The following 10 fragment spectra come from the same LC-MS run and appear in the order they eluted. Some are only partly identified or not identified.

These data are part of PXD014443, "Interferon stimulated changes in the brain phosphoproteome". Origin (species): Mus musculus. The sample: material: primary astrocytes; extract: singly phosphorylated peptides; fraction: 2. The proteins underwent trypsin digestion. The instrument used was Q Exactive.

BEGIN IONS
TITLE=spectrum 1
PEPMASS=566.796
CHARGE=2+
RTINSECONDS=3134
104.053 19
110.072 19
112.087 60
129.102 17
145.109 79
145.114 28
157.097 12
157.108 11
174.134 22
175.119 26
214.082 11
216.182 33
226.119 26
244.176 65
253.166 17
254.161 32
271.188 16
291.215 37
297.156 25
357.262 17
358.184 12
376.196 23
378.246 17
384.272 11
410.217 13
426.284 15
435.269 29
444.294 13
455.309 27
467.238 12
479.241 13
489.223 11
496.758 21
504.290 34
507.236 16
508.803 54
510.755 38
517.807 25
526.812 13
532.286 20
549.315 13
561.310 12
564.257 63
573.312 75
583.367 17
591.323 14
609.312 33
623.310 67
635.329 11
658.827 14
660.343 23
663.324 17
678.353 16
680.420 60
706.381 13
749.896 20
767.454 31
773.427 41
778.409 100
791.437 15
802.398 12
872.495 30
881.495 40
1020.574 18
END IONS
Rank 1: (+144.10)-VISSS(+79.97)GSK(+144.10)
Reliability: probable, 85%
Lower-ranked matches: (+144.10)-VISS(+79.97)SGSK(+144.10) - outside chance, 10%
Protein: Microtubule-actin cross-linking factor 1, isoforms 6/7 (Macf1, Q69ZZ9); Organism: Mus musculus; Neutral mass: 1131.577 Da
Matched peaks for the first candidate: whole tag (145.109), b1 (244.176), y1 (291.215), y4-H3PO4 (504.290), a1 (216.182), y3 (435.269), precursor-H3PO4(2+) (517.807), b2 (357.262), y2 (378.246), y6-H3PO4 (678.353), b3-H2O (426.284), y7-H3PO4 (791.437), y5-H3PO4 (591.323), b3 (444.294)

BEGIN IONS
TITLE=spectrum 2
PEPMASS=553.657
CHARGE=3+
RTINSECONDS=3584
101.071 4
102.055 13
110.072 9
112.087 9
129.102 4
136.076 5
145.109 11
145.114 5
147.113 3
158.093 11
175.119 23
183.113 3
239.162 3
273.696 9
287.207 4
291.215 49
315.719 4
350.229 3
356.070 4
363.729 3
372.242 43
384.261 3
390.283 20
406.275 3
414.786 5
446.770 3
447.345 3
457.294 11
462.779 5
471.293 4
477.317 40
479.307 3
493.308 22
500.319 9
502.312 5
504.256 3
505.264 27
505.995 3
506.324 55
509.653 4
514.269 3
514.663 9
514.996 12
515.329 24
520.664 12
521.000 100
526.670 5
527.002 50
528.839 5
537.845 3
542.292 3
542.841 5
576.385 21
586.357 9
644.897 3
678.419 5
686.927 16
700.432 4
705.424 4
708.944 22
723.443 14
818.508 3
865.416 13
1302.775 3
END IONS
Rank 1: (+144.10)-K(+144.10)RTS(+79.97)IEVSVK(+144.10)
Reliability: probable, 90%
Lower-ranked matches: (+144.10)-K(+144.10)RT(+79.97)SIEVSVK(+144.10) - outside chance, 5%
Neutral mass: 1657.949 Da
Matched peaks for the first candidate: precursor-H3PO4(3+) (521.000), y1 (291.215), b4-H3PO4(2+) (372.242), y3 (477.317), b6-H3PO4(2+) (493.308), y4 (576.385), y2 (390.283), imm E (102.055), whole tag (145.109), imm R-NH3 (112.087), b8-H3PO4(2+) (586.357), b7-H3PO4(2+) (542.841), b2(2+) (287.207), y5 (705.424), y6 (818.508), b6(2+) (542.292), y3(2+) (239.162)

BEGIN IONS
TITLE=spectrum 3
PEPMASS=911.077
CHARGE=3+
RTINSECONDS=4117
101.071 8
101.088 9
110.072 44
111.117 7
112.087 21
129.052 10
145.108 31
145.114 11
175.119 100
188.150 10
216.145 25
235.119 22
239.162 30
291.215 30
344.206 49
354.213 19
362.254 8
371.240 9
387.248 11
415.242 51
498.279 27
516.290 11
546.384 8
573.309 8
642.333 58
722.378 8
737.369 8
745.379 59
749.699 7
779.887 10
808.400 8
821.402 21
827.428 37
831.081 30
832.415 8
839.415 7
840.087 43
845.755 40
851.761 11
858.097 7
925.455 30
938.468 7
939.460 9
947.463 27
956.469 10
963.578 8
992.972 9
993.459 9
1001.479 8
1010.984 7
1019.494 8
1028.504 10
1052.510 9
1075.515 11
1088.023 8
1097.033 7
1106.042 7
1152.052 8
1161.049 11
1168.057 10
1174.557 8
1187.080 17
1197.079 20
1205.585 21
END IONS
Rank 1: (+144.10)-AQATGS(+79.97)PHTS(+79.97)PTHGGGRPMPMPVR
Reliability: probable, 85%
Lower-ranked matches: another sequence or form - outside chance, 15%
Protein: Dystrobrevin beta (Dtnb, O70585); Organism: Mus musculus; Neutral mass: 2730.209 Da
Matched peaks: y1 (175.119), y14(2+) (745.379), b6-H3PO4 (642.333), b3 (415.242), b2 (344.206), imm H (110.072), y7 (827.428), whole tag (145.108), b4-H2O (498.279), y18-H3PO4(2+) (947.463), b1 (216.145), int(PH) (235.119), imm R-NH3 (112.087), y3-NH3 (354.213), a3 (387.248), b4 (516.290), a1 (188.150), y15-H3PO4(2+) (779.887), y3 (371.240), imm Q (101.071), b5 (573.309)

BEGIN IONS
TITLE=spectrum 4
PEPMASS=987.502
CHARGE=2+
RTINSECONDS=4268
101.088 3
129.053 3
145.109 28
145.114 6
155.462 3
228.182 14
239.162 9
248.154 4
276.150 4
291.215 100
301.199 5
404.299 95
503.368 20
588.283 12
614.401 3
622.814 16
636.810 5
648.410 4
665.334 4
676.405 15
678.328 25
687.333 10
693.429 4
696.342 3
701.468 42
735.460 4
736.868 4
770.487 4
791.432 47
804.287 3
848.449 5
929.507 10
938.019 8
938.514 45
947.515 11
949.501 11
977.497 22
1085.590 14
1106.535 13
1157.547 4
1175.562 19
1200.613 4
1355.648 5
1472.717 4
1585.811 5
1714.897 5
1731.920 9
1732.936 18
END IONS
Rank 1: (+144.10)-MQK(+144.10)DGEES(+79.97)PTVLK(+144.10)
Reliability: secure, 99%
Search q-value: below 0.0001; Protein: Organic cation/carnitine transporter 2 (Slc22a5, Q9Z0E8); Organism: Mus musculus; Neutral mass: 1972.989 Da
Matched peaks: y1 (291.215), y2 (404.299), b4 (791.432), precursor-H3PO4(2+) (938.514), y5 (701.468), whole tag (145.109), b6 (977.497), y3 (503.368), b8-H3PO4 (1175.562), b3 (676.405), y9-H3PO4 (1085.590), b7 (1106.535), b8-H3PO4(2+) (588.283), a6 (949.501), b10-H3PO4(2+) (687.333), b12-H3PO4 (1585.811), b9-H3PO4(2+) (636.810), b5 (848.449), a3 (648.410), a1 (248.154), y10-H3PO4 (1200.613), b11-H3PO4 (1472.717), b1 (276.150), b11-H3PO4(2+) (736.868), y6-H3PO4 (770.487)

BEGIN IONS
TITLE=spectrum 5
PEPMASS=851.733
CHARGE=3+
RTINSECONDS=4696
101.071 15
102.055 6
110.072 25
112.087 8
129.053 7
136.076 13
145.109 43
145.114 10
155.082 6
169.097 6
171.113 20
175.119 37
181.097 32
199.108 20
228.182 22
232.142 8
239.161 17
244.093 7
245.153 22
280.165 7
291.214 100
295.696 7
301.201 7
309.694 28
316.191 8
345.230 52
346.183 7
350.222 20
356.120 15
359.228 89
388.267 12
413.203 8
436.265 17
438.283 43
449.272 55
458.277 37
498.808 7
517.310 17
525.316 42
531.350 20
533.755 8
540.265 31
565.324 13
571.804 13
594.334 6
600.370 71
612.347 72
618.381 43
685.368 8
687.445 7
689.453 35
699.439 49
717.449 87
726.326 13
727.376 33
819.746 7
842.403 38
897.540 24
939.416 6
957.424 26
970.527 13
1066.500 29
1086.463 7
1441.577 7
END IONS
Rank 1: (+144.10)-NK(+144.10)SVPTVDS(+79.97)GNEDDDSSFK(+144.10)
Reliability: favoured, 70%
Lower-ranked matches: (+144.10)-NK(+144.10)SVPT(+79.97)VDSGNEDDDSSFK(+144.10) - outside chance, 25%
Protein: Eukaryotic translation initiation factor 5B (Eif5b, Q05D44); Organism: Mus musculus; Neutral mass: 2552.177 Da
Matched peaks for the first candidate: y1 (291.214), b4(2+) (359.228), b4 (717.449), y4 (612.347), b3-H2O (600.370), b6-H2O(2+) (449.272), b4-H2O (699.439), y2 (438.283), b3 (618.381), whole tag (145.109), y3 (525.316), y6 (842.403), b6(2+) (458.277), a4 (689.453), y5 (727.376), int(PT-H2O) (181.097), b3(2+) (309.694), y7 (957.424), b6-H2O (897.540), b2 (531.350), int(PT-CO) (171.113), int(PT) (199.108), b4-H2O(2+) (350.222), b8(2+) (565.324), int(PTVD) (413.203), b11-H3PO4(2+) (685.368), int(NE) (244.093), y8 (1086.463), y12-H3PO4 (1441.577), b7-H2O(2+) (498.808), y4-H2O (594.334), imm E (102.055), y7-H2O (939.416)

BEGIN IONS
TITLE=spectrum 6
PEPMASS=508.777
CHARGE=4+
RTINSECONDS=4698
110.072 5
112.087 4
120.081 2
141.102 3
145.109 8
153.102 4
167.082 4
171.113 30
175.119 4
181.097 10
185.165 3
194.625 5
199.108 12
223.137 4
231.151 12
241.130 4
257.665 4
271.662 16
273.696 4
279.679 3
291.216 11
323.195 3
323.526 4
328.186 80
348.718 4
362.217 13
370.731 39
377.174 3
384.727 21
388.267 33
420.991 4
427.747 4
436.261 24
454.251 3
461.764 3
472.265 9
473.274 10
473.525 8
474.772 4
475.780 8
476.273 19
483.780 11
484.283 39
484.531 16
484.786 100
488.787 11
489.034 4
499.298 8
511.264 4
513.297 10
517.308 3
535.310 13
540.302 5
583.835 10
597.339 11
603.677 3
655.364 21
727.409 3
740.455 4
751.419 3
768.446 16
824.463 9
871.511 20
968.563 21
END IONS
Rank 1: (+144.10)-SRTPS(+79.97)LPTPPTREPK(+144.10)
Reliability: probable, 95%
Protein: Microtubule-associated protein tau (Mapt, P10637); Organism: Mus musculus; Neutral mass: 2031.079 Da
Matched peaks: y7(2+) (484.786), b5-H3PO4(2+) (328.186), precursor-H3PO4(4+) (484.283), y2 (388.267), int(TP-CO) (171.113), y6(2+) (436.261), b6-H3PO4(2+) (384.727), y7 (968.563), b5-H3PO4 (655.364), y6 (871.511), y7-NH3(2+) (476.273), precursor-H3PO4(4+) isotope (484.531), b6-H3PO4 (768.446), y8(2+) (535.310), int(TP) (199.108), b8-H3PO4(2+) (483.780), y1 (291.216), y9(2+) (583.835), int(TP-H2O) (181.097), b3-NH3 (472.265), y7-H2O(2+) (475.780), y3-H2O (499.298), whole tag (145.109), b2(2+) (194.625), y6-NH3(2+) (427.747), y7(3+) (323.526), imm R-NH3 (112.087), y3 (517.308), b5(2+) (377.174)

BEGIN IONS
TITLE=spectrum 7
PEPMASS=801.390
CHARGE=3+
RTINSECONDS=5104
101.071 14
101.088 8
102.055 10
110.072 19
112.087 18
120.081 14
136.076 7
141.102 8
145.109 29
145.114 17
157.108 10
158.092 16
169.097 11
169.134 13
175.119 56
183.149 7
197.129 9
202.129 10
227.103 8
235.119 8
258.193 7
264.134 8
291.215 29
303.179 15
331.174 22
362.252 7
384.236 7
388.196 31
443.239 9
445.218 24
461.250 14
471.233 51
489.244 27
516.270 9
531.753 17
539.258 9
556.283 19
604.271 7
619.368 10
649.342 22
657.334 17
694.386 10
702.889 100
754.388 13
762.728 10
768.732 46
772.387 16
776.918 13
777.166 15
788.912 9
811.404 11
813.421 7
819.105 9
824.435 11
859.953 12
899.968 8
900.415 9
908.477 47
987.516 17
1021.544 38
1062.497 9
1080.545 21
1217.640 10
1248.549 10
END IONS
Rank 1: (+144.10)-GEGTPAAGDGLGRPLGPTPSQS(+79.97)R
Reliability: favoured, 70%
Lower-ranked matches: (+144.10)-GEGTPAAGDGLGRPLGPTPS(+79.97)QSR - outside chance, 25%
Protein: Solute carrier family 12 member 2 (Slc12a2, P55012); Organism: Mus musculus; Neutral mass: 2401.148 Da
Matched peaks for the first candidate: y14-H3PO4(2+) (702.889), y1 (175.119), b4-H2O (471.233), y19-H3PO4(2+) (908.477), precursor-H3PO4(3+) (768.732), y10-H3PO4 (1021.544), b3 (388.196), whole tag (145.109), b4 (489.244), b2 (331.174), y5-H3PO4 (556.283), imm R-NH3 (112.087), y21-H3PO4(2+) (987.516), b6 (657.334), y1-NH3 (158.092), a2 (303.179), a4 (461.250), imm Q (101.071), y7-H3PO4 (754.388), y18-H3PO4(2+) (859.953), b17(2+) (824.435), y8-H3PO4 (811.404), int(PA) (169.097), y1-H2O (157.108), imm E (102.055), b1 (202.129), y16-H3PO4(2+) (788.912), b9 (900.415), int(PA-CO) (141.102), int(GLGR) (384.236)

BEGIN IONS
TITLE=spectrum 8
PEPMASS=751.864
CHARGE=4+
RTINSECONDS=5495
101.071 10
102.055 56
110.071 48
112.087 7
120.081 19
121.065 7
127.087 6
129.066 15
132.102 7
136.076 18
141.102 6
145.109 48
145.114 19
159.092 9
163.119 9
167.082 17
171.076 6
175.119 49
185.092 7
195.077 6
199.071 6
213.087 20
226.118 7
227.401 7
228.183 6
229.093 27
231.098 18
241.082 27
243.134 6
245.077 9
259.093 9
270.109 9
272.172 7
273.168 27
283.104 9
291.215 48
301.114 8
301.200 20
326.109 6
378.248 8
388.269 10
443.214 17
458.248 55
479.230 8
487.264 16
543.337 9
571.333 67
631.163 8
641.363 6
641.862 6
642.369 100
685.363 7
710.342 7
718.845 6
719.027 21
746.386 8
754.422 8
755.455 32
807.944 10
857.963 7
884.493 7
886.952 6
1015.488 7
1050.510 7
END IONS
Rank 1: (+144.10)-QANLALEQTK(+144.10)NNTEEEEDGQNNNL
Reliability: probable, 90%
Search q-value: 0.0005; Protein: Serine/threonine-protein kinase 32A (Stk32a, Q8BGW6); Organism: Mus musculus; Neutral mass: 3003.427 Da
Matched peaks: b5 (642.369), b4 (571.333), imm E (102.055), b3 (458.248), whole tag (145.109), b6 (755.455), b1 (273.168), imm Q (101.071), a4 (543.337), int(DGQ) (301.114), b7 (884.493), y1 (132.102), b13(2+) (857.963)

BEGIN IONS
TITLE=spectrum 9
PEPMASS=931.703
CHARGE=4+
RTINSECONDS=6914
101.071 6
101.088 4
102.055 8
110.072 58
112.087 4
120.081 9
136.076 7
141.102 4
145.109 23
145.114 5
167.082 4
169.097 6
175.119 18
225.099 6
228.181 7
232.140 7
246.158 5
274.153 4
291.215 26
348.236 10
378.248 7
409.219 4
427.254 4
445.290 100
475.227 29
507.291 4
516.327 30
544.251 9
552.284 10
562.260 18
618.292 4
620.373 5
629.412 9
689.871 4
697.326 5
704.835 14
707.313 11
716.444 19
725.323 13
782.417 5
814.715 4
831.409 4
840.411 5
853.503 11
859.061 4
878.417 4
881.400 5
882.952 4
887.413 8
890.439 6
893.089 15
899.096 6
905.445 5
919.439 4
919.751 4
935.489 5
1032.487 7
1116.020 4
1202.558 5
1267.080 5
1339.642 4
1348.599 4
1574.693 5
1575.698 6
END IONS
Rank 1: (+144.10)-SQDSYPVS(+79.97)PRPFSSPSMSPSHGMSIHSLAPGK(+144.10)
Reliability: outside chance, 30%
Lower-ranked matches: (+144.10)-SQDSYPVSPRPFSS(+79.97)PSMSPSHGMSIHSLAPGK(+144.10) - outside chance, 25%; (+144.10)-SQDSYPVSPRPFSSPSMS(+79.97)PSHGMSIHSLAPGK(+144.10) - outside chance, 20%; (+144.10)-SQDSYPVSPRPFS(+79.97)SPSMSPSHGMSIHSLAPGK(+144.10) - outside chance, 5%; another sequence or form - outside chance, 20%
Protein: Ran-binding protein 9 (Ranbp9, P69566); Organism: Mus musculus; Neutral mass: 3722.783 Da
Matched peaks for the first candidate: y3 (445.290), imm H (110.072), y4 (516.327), b3 (475.227), y1 (291.215), whole tag (145.109), y6 (716.444), b4 (562.260), b5 (725.323), b5-H2O (707.313), y7 (853.503), y2 (348.236), b4-H2O (544.251), imm F (120.081), y5 (629.412), imm Y (136.076), b18-H3PO4(2+) (1032.487), b1 (232.140), int(AP) (169.097), int(SH) (225.099), imm Q (101.071), a5 (697.326), imm R-NH3 (112.087), y7(2+) (427.254), b14-H3PO4(2+) (831.409), int(AP-CO) (141.102), int(HSLA) (409.219), y12(2+) (689.871)

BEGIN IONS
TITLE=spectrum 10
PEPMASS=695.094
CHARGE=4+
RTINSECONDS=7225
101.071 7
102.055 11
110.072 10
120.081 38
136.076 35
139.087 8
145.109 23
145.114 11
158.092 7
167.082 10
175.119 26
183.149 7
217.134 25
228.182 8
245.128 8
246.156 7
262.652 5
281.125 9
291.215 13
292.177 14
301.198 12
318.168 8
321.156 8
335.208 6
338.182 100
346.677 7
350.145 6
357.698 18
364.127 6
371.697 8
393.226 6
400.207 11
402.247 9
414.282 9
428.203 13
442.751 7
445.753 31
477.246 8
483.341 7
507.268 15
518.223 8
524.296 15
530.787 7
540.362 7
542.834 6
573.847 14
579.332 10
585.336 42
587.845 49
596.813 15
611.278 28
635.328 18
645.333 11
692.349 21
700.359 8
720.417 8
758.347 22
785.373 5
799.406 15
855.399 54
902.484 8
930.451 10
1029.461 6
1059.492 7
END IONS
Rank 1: (+144.10)-FTNQGPIK(+144.10)PVS(+79.97)PNSSPFGTDYR
Reliability: probable, 95%
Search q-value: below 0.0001; Protein: CTTNBP2 N-terminal-like protein (Cttnbp2nl, Q99LJ0); Organism: Mus musculus; Neutral mass: 2776.347 Da
Matched peaks: y2 (338.182), y7 (855.399), b8(2+) (587.845), imm F (120.081), imm Y (136.076), y5 (611.278), y1 (175.119), int(PF-CO) (217.134), whole tag (145.109), y6 (758.347), b5 (692.349), b4 (635.328), b3 (507.268), b1 (292.177), y7(2+) (428.203), b8-NH3(2+) (579.332), b11-H3PO4(2+) (720.417), y2-NH3 (321.156), int(PF) (245.128), b7 (902.484), int(PFGTD) (518.223), int(PIK(+144.10)) (483.341), int(GPIK(+144.10)) (540.362), y1-NH3 (158.092), imm Q (101.071), b2 (393.226), int(PVS(+79.97)) (364.127), y9 (1029.461)